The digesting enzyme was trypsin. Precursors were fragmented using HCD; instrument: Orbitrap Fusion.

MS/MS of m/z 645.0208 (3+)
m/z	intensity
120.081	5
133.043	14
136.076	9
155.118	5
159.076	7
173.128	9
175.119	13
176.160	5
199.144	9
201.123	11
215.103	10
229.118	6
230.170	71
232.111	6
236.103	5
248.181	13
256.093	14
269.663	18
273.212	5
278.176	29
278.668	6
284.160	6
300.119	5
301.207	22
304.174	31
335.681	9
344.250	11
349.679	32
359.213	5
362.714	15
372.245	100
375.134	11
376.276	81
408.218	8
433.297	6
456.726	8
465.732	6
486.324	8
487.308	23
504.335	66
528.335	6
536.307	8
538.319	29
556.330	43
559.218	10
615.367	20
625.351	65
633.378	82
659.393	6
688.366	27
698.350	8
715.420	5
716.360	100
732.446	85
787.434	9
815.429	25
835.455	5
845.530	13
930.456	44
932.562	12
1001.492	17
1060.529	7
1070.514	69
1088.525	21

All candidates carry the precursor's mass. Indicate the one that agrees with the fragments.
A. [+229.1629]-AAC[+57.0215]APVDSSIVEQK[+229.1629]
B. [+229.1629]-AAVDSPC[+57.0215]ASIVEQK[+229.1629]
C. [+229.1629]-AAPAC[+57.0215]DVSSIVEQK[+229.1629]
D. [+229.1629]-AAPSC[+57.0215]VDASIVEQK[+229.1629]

Answer: D, [+229.1629]-AAPSC[+57.0215]VDASIVEQK[+229.1629]. b and y ions that find a matching peak: 10 for A, 11 for B, 10 for C and 14 for D.

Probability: 0.99
Fragment assignments:
b2: 372.245
b5: 716.360
y4: 732.446
y3: 633.378
y1: 376.276
tag ion: 230.170
b9-18: 1070.514
y2: 504.335
b7: 930.456
b4: 556.330
b4-18: 538.319
a5: 688.366
b6: 815.429
y2-17: 487.308
b1: 301.207
b9: 1088.525
y3-18: 615.367
b8: 1001.492
imm. C(cam): 133.043
y5: 845.530
y6: 932.562
internal C[+57.0215]VD: 375.134
a2: 344.250
internal SI: 201.123
internal VD: 215.103
internal PSC[+57.0215]VD: 559.218
internal SI-28: 173.128
a6: 787.434
y2-18: 486.324
b5-18: 698.350
internal AS: 159.076
a9: 1060.529
a4: 528.335
internal VE: 229.118
a1: 273.212
y4-17: 715.420